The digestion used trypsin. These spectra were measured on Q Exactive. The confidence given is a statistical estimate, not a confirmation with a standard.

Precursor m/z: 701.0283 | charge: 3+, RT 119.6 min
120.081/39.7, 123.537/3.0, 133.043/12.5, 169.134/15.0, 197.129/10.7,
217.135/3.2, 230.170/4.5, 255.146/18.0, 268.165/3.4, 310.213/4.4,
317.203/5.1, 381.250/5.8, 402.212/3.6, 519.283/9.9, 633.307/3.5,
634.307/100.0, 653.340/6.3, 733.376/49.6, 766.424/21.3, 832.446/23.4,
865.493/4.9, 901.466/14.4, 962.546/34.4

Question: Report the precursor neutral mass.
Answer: Take the m/z, subtract 1.00728, multiply what remains by 3, and you get 2100.063 Da.

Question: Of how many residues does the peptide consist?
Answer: It has 16 residues.

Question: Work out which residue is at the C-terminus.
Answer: R, that is, arginine.

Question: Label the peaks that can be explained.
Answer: 634.31 [b4], 733.38 [b5], 120.08 [imm(F)], 962.55 [y8], 832.45 [b6], 766.42 [y6], 255.15 [y2-17], 169.13 [int(PV-28)], 133.04 [imm(C(cam))], 197.13 [int(PV)], 519.28 [b3], 653.34 [y5], 381.25 [int(PVIA)], 317.20 [b1], 865.49 [y7], 230.17 [intact tag], 310.21 [int(PVI)], 402.21 [y3-17]

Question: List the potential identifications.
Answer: [TMT6plex]-SMADVVC[Carbamidomethyl]FPVIAYFPR
Probability correct: 99%

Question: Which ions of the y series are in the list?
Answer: y5, y6, y7 and y8.

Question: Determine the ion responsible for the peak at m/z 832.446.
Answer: The ion b6 gives the peak at m/z 832.446; it corresponds to the first 6 residues (SMADVV), charge 1+.

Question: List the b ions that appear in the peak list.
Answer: b1, b3, b4, b5 and b6.

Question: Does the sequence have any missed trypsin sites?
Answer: The peptide contains none.